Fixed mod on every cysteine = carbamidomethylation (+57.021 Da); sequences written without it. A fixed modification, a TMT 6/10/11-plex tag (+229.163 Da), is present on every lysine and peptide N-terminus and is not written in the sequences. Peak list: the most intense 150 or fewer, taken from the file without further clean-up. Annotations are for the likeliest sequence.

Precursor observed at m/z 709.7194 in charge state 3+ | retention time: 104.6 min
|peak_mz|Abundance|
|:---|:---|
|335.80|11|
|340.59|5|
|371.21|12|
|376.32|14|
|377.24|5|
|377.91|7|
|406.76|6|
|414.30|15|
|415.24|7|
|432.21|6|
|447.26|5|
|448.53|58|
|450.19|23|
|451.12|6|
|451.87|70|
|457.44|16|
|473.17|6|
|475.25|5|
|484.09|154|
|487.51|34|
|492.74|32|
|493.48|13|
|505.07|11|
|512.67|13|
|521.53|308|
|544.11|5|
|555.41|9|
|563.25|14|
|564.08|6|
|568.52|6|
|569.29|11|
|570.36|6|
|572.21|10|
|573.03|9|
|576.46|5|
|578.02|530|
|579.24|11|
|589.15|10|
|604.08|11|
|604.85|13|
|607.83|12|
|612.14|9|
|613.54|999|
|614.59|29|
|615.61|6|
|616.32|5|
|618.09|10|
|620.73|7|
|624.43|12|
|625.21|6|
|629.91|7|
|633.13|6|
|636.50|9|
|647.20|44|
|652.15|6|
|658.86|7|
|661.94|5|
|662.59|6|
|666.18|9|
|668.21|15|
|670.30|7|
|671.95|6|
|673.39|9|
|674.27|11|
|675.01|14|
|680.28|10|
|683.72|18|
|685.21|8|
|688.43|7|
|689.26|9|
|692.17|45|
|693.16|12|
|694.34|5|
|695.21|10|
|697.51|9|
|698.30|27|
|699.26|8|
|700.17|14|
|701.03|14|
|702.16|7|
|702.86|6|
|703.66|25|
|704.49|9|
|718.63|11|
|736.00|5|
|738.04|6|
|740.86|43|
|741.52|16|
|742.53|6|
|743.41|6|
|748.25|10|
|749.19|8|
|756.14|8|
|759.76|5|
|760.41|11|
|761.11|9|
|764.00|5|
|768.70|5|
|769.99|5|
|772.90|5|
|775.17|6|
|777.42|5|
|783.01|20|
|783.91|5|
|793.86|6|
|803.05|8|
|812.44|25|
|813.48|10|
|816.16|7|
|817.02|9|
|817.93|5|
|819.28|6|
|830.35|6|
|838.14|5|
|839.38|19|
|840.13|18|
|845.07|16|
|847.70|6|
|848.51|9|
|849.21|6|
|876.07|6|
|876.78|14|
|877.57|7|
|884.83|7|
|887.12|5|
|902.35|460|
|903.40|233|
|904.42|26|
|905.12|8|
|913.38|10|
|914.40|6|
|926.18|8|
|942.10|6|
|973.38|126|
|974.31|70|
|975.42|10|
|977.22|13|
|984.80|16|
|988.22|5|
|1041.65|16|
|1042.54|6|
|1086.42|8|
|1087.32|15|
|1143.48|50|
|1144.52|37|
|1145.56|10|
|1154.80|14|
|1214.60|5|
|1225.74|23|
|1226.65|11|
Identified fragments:
y3 450.19
y5 692.17
y7 902.35
y7++ 451.87
y8 973.38
y10 1143.48
b6 812.44
b8++ 492.74
b9++ 521.53
b10++ 578.02
b11 1225.74
b11++ 613.54
prec-H2O+++ 703.66
y3 13C 451.12
y5 13C 693.16
b6 13C 813.48
y7 13C 903.40
y8 13C 974.31
y10 13C 1144.52
b11 13C 1226.65
Candidate: IQQAAATAGLAPIELCDR
Assignment confidence: 99%
Close rivals: none in contention
Modifications: only the fixed ones
Calculated monoisotopic mass: 2126.1357 Da
Backbone bonds with an ion: 7 of 17
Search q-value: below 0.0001
Protein: Methionine--tRNA ligase, mitochondrial (Mars2, Q499X9)

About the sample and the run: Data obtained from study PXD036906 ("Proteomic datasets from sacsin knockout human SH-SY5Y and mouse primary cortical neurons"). Derived from Mus musculus. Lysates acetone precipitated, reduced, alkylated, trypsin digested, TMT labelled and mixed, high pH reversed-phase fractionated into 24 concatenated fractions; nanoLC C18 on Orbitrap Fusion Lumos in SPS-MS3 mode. Proteolysis: trypsin. MS2 fragmentation method: CID. Fragment tolerance: 0.5 m/z.